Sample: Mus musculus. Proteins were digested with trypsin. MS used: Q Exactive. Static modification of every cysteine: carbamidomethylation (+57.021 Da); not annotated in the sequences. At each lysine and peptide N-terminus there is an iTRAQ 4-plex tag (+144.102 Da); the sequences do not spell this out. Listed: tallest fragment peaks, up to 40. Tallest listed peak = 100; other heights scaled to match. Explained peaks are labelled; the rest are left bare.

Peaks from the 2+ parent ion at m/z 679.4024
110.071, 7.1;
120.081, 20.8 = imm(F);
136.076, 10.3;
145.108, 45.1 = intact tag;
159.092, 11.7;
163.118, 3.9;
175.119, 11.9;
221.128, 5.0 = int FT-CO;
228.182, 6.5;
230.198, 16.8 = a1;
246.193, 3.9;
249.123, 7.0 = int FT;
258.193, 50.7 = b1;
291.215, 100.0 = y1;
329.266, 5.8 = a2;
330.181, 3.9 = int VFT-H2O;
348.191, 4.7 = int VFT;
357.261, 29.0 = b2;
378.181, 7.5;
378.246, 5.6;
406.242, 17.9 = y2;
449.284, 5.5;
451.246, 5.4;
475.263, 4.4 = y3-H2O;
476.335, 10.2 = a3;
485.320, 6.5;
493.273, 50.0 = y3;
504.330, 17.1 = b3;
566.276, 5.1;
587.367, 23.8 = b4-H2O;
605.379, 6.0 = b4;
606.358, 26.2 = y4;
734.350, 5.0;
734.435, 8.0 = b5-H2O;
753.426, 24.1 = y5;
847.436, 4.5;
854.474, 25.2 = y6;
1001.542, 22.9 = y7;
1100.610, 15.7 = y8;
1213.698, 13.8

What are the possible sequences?
LVFTFISDK
Probability correct: 0.99

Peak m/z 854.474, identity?
The signal at m/z 854.474 corresponds to y6, namely the last 6 residues (TFISDK), charge 1+.